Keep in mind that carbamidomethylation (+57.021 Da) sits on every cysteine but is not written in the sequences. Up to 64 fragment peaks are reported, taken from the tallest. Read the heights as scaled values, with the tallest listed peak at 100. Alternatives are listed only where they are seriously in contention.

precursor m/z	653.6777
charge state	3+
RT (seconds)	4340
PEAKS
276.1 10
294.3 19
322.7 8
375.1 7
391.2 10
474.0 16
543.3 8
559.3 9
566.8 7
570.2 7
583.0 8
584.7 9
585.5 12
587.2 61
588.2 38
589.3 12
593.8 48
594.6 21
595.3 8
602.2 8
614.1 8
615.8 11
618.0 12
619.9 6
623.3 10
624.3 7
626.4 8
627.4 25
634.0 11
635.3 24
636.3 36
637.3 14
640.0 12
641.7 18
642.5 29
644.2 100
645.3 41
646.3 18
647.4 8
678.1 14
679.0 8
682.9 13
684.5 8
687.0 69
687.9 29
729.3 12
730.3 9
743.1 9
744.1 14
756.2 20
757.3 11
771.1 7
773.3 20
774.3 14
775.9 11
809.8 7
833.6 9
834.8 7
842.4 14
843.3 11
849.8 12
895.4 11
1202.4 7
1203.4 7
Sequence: IFNVLGETVDNLGPVDTR
How sure: 0.99
Modifications: none | Elemental formula: C86H139N23O29 | Explained intensity: 43% | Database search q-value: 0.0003 | Residues the ladder does not order: I1-F2, V4-E7, V9-N11, L12-V15, T17-R18
Peak identities:
m/z 644.2: y6 or b6
m/z 687.0: y13^2 or b13^2
m/z 587.2: y5 or b5
m/z 593.8: y11^2
m/z 773.3: b7
m/z 756.2: b7-NH3
m/z 294.3: y5^2 or b5^2
m/z 842.4: b16^2
m/z 849.8: y16^2
m/z 775.9: b15-H2O^2
m/z 276.1: y2
m/z 391.2: y3
m/z 584.7: y11-H2O^2
m/z 559.3: a5
m/z 602.2: b11^2
m/z 322.7: y6^2 or b6^2
m/z 543.3: y10^2
m/z 375.1: b3
m/z 1202.4: b11
m/z 1203.4: b11 isotope

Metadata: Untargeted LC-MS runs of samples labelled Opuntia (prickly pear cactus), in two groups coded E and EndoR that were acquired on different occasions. The enzyme used for digestion was trypsin. Fragmentation was carried out by CID. Fragments were measured at unit resolution, so match them within 0.5 m/z.